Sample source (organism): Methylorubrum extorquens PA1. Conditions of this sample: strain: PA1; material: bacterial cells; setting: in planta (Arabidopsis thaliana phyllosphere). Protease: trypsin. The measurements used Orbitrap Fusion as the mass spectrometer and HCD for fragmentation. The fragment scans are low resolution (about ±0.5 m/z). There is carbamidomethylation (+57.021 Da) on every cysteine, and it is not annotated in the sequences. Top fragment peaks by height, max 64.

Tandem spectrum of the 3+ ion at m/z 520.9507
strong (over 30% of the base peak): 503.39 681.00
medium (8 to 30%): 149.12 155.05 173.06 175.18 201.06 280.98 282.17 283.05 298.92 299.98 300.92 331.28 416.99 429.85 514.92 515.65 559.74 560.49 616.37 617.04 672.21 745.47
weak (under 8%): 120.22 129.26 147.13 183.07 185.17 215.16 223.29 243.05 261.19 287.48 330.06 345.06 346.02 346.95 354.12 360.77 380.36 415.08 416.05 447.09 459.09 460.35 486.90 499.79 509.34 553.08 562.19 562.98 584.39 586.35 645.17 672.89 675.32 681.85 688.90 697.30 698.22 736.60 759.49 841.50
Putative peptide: AEELLFVIGEERR
Match probability: 99%
PTMs: none; Molecular formula: C69H113N19O22; Calculated monoisotopic mass: 1559.8308 Da; Precursor mass error: -0.3 ppm; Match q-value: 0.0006; From protein: DUF1476 family protein (KEC54_06430, A0A1P8QJS1); Position in protein: 11-23; Organism: Methylorubrum extorquens; Stretches of unproven order: E3-L4, I8-E10
Fragment ions:
  681.00 y11^2
  503.39 y8^2
  173.06 a2
  201.06 b2
  559.74 y9^2
  745.47 y12^2
  331.28 y2
  429.85 y7^2
  175.18 y1
  380.36 y6^2
  460.35 y3
  120.22 immonium F
  759.49 y6
  183.07 b2-H2O